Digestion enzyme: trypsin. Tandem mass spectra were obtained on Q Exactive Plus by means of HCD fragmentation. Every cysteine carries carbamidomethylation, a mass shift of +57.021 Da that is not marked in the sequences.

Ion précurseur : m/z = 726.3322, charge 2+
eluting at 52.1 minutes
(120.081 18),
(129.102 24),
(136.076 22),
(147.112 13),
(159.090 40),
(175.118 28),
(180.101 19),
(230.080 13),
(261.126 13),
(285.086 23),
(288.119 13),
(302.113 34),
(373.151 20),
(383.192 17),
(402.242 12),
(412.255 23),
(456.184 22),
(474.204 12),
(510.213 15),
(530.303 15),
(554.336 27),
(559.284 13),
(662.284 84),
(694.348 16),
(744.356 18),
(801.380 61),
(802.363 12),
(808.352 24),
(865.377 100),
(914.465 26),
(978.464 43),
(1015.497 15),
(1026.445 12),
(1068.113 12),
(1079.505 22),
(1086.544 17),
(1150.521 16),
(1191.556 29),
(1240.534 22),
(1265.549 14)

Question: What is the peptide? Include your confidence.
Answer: {"WDATLGGQTM[+15.9949]EAR": 0.99}

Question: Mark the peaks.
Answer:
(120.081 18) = unknown,
(129.102 24) = unknown,
(136.076 22) = unknown,
(147.112 13) = unknown,
(159.090 40) = immonium W,
(175.118 28) = y_1+,
(180.101 19) = unknown,
(230.080 13) = unknown,
(261.126 13) = unknown,
(285.086 23) = unknown,
(288.119 13) = internal-DAT,
(302.113 34) = b_2+,
(373.151 20) = b_3+,
(383.192 17) = unknown,
(402.242 12) = unknown,
(412.255 23) = unknown,
(456.184 22) = b_4-H2O+,
(474.204 12) = b_4+,
(510.213 15) = unknown,
(530.303 15) = unknown,
(554.336 27) = unknown,
(559.284 13) = y_5-CH4SO+,
(662.284 84) = unknown,
(694.348 16) = unknown,
(744.356 18) = y_7-CH4SO+,
(801.380 61) = y_8-CH4SO+,
(802.363 12) = unknown,
(808.352 24) = y_7+,
(865.377 100) = y_8+,
(914.465 26) = y_9-CH4SO+,
(978.464 43) = y_9+,
(1015.497 15) = unknown,
(1026.445 12) = unknown,
(1068.113 12) = unknown,
(1079.505 22) = y_10+,
(1086.544 17) = y_11-CH4SO+,
(1150.521 16) = unknown,
(1191.556 29) = unknown,
(1240.534 22) = unknown,
(1265.549 14) = unknown

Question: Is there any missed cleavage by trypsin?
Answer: Missed cleavages: none.

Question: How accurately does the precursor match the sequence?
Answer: The m/z calculates to 726.3328, so the error is -0.8 ppm.

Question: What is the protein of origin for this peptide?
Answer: Uncharacterized protein (AXG93_2852s1330, A0A176WKM4), residues 268 to 280; number of other genes with the same peptide: 1.

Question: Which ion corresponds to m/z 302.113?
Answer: m/z 302.113 is assigned as b_2+, that is, the first 2 residues (WD), charge 1+.